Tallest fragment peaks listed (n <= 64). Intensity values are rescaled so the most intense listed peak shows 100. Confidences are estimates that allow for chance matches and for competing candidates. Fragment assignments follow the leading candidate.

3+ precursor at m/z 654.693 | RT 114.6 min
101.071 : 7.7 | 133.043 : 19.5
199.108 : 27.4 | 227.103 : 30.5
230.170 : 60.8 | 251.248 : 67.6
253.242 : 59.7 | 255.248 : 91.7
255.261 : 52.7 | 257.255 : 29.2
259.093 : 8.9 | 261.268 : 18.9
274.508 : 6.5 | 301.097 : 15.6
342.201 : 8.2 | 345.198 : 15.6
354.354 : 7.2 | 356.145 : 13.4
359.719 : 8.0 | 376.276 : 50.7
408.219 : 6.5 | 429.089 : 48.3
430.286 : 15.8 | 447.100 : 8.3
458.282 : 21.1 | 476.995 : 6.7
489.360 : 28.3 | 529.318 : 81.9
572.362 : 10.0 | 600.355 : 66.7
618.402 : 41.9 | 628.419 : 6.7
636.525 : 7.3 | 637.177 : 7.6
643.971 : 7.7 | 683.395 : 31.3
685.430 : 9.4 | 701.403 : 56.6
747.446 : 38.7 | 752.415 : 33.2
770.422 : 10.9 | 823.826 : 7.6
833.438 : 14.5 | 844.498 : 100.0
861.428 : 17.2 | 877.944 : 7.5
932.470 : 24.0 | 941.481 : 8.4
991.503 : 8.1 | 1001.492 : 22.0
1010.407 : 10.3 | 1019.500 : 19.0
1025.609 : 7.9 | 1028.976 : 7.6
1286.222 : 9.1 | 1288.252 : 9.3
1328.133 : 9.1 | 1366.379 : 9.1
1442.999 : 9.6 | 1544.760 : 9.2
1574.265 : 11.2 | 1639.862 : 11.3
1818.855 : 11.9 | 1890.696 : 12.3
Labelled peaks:
376.276,y(1)
489.360,y(2)
618.402,y(3)
747.446,y(4)
844.498,y(5)
345.198,b(1)
458.282,b(2)
529.318,b(3)
600.355,b(4)
701.403,b(5)
861.428,b(6)
932.470,b(7)
1019.500,b(8)
683.395,b(5)-H2O
1001.492,b(8)-H2O
430.286,a(2)
572.362,a(4)
833.438,a(6)
991.503,a(8)
199.108,internal-PE-CO
227.103,internal-PE
259.093,internal-EE
356.145,internal-PEE
133.043,immonium C(cam)
230.170,whole tag
Rank 1: [+229.1629]-DIAATC[+57.0215]ASVPEELK[+229.1629]
Estimated probability: 0.99
Other possibilities: none in contention
Mods: a TMT 6/10/11-plex tag on the N-terminus, carbamidomethylation on C6 and a TMT 6/10/11-plex tag on K14
Intensity explained: 55%
Bonds covered: 13 of 13
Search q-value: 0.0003

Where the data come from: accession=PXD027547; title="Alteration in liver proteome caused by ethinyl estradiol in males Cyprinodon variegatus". The sample was prepared from Cyprinodon variegatus. The enzyme used for digestion was trypsin. Measurements were performed with LTQ Orbitrap Elite as the instrument.